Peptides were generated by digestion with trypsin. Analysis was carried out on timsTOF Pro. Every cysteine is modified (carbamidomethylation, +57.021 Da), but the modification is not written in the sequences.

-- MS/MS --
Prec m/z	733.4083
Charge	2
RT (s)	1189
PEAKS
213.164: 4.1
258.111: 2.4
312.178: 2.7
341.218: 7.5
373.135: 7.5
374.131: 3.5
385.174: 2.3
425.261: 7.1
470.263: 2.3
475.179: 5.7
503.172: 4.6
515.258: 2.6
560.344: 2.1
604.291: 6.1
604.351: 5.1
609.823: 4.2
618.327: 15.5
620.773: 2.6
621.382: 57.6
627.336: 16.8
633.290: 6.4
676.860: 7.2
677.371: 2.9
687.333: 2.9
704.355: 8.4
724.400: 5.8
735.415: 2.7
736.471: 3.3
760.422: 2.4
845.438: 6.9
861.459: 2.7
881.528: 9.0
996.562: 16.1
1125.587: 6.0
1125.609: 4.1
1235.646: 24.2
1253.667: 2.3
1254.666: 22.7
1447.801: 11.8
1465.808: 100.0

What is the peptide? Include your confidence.
LVQEDFLPVLHR
P(correct): 0.99

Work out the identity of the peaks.
| m/z | ion |
|---|---|
| 1465.808 | prec |
| 621.382 | y5 |
| 1235.646 | y10-H2O |
| 627.336 | y10^2+ |
| 996.562 | y8 |
| 618.327 | y10-H2O^2+ |
| 881.528 | y7 |
| 373.135 | internal QED |
| 341.218 | b3 |
| 676.860 | y11^2+ |
| 425.261 | y3 |
| 845.438 | b7 |
| 724.400 | prec-H2O^2+ |
| 604.351 | y5-NH3 |
| 1125.609 | y9 |
| 312.178 | y2 |
| 470.263 | b4 |
| 1253.667 | y10 |

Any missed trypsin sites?
No missed cleavages.

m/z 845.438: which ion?
The peak at m/z 845.438 is assigned to b7, which represents the first 7 residues (LVQEDFL), charge 1+.